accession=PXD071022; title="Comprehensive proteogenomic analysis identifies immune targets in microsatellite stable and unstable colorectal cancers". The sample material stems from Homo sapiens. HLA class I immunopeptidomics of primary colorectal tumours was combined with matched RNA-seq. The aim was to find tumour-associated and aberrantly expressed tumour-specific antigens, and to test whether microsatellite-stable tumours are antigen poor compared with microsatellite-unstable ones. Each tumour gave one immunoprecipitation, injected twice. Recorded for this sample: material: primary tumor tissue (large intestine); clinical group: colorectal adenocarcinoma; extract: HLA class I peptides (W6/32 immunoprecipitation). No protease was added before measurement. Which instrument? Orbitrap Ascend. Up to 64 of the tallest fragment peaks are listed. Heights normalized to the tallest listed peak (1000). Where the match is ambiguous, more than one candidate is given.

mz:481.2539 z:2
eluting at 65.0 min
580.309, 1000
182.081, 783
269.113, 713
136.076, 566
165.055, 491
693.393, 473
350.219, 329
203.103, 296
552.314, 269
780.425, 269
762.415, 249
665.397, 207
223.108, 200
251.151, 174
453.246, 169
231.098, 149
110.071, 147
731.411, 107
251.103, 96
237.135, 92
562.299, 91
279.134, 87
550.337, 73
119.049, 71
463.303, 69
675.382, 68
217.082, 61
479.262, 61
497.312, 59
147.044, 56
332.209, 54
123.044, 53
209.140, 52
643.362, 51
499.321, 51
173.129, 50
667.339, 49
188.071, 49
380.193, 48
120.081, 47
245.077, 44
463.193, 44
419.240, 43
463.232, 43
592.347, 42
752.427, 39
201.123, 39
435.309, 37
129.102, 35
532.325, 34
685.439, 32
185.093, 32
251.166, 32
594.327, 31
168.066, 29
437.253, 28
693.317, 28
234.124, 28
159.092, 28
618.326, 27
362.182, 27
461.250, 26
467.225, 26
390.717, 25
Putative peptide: TELHVISY, probability 99%
Elemental formula: C44H68N10O14
Precursor error: +1.7 ppm
Protein match: E3 ubiquitin-protein ligase RNF213 (RNF213, Q63HN8)
Taxon: Homo sapiens
Order not fixed by the main ion series: T1-E2, H4-V5
Annotated peaks: immonium H at 110.07 | immonium Y at 136.08 | int. IS-CO at 173.13 | y1 at 182.08 | int. IS at 201.12 | a2 at 203.10 | int. HV-CO at 209.14 | b2 at 231.10 | int. HV at 237.14 | y2-H2O at 251.10 | int. LH at 251.15 | y2 at 269.11 | int. LHV at 350.22 | int. ELH-H2O at 362.18 | int. ELH at 380.19 | b7²⁺ at 390.72 | int. HVIS at 437.25 | b4-H2O at 463.23 | int. LHVI at 463.30 | int. ELHV at 479.26 | a5 at 552.31 | b5-H2O at 562.30 | b5 at 580.31 | y5 at 618.33 | a6 at 665.40 | b6-H2O at 675.38 | b6 at 693.39 | y6 at 731.41 | a7 at 752.43 | b7-H2O at 762.42 | b7 at 780.43